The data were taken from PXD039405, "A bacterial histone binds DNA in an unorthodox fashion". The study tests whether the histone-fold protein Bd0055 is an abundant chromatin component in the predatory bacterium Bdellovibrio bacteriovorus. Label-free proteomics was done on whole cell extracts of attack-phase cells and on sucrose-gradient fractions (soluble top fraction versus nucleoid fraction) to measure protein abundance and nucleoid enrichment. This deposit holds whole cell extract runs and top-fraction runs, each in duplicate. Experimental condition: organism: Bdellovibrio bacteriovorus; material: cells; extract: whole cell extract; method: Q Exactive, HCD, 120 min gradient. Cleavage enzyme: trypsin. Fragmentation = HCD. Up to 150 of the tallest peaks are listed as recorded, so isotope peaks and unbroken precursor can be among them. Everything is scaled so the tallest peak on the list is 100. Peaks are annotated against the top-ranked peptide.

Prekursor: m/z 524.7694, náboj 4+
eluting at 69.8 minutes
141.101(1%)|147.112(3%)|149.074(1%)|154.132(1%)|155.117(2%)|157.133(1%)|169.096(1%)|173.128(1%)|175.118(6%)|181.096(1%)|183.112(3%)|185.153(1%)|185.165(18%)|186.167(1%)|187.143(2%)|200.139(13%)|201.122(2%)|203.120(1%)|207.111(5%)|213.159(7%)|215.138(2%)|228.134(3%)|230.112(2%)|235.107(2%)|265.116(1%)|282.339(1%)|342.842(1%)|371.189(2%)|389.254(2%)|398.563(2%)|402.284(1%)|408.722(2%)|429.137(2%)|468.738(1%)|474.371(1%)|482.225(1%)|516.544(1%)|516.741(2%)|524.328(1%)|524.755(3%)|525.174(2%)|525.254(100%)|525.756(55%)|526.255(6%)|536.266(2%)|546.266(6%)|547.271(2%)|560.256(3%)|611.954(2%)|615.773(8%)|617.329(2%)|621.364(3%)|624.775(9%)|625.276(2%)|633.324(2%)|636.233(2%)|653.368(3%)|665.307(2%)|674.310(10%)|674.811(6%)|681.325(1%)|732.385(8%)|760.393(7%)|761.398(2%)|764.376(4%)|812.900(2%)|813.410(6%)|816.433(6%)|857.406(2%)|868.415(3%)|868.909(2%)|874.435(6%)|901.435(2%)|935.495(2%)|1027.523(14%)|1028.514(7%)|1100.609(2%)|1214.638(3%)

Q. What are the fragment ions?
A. 147.11 y1; 402.28 y3; 760.39 y6; 874.44 y7; 1100.61 y9; 1214.64 y10; 812.90 y14++; 213.16 b2; 674.31 b6; 857.41 y7-NH3; 868.42 y15-NH3++; 546.27 b10-H2O++; 185.17 a2; 186.17 a2 M+1; 761.40 y6 M+1; 868.91 y15-NH3++ M+1

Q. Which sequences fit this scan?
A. IVMQDSAHNLLNNDEVRK
Confidence: 0.99
Lower-ranked matches: n/a

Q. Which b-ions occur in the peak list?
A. b2 and b6.

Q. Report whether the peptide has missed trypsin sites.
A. Cleavage was missed after R17, for a total of 1.

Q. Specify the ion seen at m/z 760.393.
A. m/z 760.393 corresponds to y6, i.e. the last 6 residues (NDEVRK), charge 1+.